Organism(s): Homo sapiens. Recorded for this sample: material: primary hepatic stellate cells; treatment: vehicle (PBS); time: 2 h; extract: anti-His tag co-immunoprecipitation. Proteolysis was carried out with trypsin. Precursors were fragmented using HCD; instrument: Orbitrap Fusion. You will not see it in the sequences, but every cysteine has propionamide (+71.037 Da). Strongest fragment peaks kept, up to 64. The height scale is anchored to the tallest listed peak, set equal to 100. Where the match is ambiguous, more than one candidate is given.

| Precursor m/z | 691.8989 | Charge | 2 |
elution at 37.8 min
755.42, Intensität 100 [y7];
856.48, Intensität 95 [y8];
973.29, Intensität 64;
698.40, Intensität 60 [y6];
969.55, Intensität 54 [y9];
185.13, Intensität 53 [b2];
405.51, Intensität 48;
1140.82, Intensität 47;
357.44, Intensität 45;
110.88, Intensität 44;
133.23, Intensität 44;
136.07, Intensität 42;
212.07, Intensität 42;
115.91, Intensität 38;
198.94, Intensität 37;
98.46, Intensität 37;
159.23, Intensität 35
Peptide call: LATQLTGPVMPVR (confidence 90%)
Formula: C61H107N17O17S
Calculated monoisotopic mass: 1381.7752 Da
Precursor mass error: +5.8 ppm
Matched intensity: 41%
Backbone bonds with an ion: 5 of 12
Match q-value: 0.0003
Order not fixed by the main ion series: L1-A2, T3-Q4, P8-R13